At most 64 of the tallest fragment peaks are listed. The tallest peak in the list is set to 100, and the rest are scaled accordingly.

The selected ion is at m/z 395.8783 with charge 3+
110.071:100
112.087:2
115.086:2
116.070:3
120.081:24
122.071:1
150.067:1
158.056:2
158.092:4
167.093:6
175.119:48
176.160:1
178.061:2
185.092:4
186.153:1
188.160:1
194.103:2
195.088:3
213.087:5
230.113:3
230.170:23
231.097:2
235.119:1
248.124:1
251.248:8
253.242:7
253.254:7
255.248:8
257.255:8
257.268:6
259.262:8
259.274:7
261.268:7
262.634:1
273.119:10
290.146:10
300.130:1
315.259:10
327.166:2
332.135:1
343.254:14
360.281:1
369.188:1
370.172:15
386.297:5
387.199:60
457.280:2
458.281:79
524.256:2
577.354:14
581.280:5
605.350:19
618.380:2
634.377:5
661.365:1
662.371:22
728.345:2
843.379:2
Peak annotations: 175.119 is y1, 290.146 is y2, 387.199 is y3, 194.103 is y3++, 524.256 is y4, 262.634 is y4++, 581.280 is y5, 728.345 is y6, 843.379 is y7, 343.254 is b1, 458.281 is b2, 605.350 is b3, 662.371 is b4, 158.092 is y1-NH3, 273.119 is y2-NH3, 369.188 is y3-H2O, 370.172 is y3-NH3, 315.259 is a1, 577.354 is a3, 634.377 is a4, 167.093 is GH-CO internal, 185.092 is PD-CO internal, 195.088 is GH internal, 213.087 is PD internal, 235.119 is HP internal, 110.071 is immonium H, 112.087 is immonium R-NH3, 120.081 is immonium F, 230.170 is tag ion
Assignment: (+229.16)-IDFGHPDR, confident
Molecular formula: C50[13C]4H81N14[15N]O15
Mass error: -0.9 ppm
Matched intensity: 83%
Backbone bonds with an ion: 7 of 7
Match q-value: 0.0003
Source protein: Guanine nucleotide-binding protein G(i) subunit alpha (MGAL_10B063956, A0A8B6F3L5)
Protein positions: 93-100
Organism: Mytilus galloprovincialis
Order taken from the database: none

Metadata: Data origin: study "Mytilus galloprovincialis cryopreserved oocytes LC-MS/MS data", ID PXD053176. The sample originates from Mytilus galloprovincialis. The sample: material: oocytes; multiplexed conditions: seawater control, DMSO 1.5 M, ethylene glycol 1.5 M, each cryoprotectant with flash freezing or monitored slow freezing; fraction: 4. Proteins were proteolysed with trypsin. Instrument used: LTQ Orbitrap Elite.